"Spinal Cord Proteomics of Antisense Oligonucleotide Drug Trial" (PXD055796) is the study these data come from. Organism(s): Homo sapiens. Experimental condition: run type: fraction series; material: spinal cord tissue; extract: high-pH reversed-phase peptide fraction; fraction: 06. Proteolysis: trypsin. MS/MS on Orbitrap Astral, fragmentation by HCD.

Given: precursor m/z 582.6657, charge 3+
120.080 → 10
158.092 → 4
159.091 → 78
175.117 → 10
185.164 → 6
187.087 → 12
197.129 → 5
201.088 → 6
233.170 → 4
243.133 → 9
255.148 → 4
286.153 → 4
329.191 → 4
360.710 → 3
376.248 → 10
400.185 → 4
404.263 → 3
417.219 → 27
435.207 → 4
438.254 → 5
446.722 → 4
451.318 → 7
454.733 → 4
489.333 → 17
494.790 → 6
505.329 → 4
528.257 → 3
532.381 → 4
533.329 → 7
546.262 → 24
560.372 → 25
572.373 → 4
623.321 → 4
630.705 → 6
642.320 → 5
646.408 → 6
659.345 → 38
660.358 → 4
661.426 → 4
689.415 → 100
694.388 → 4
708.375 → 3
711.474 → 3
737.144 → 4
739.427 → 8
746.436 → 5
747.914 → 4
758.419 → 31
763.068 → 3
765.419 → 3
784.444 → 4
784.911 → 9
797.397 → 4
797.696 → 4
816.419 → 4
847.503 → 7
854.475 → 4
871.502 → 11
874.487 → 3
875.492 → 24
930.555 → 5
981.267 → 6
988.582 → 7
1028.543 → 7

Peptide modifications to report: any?
Yep: a TMTpro tag on the N-terminus.

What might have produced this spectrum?
[+304.2071]-ALAEWLVLEANGR (99%)

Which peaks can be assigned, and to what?
b(4) 689.415, imm(W) 159.091, y(6) 659.345, y(7) 758.419, y(4) 417.219, b(3) 560.372, y(5) 546.262, b(5) 875.492, b(2) 489.333, y(8) 871.502, y(1) 175.117, b(1) 376.248, internal LE 243.133, b(6) 988.582, a(5) 847.503, internal AE 201.088, y(6)-17 642.320, y(1)-17 158.092, a(3) 532.381, y(8)-17 854.475, y(5)-18 528.257

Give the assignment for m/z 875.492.
The signal at m/z 875.492 is annotated b(5): the first 5 residues (ALAEW), charge 1+.

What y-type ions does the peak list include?
y1, y4, y5, y6, y7 and y8.

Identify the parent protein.
3 beta-hydroxysteroid dehydrogenase type 7 (HSD3B7, Q9H2F3), residues 164 to 176.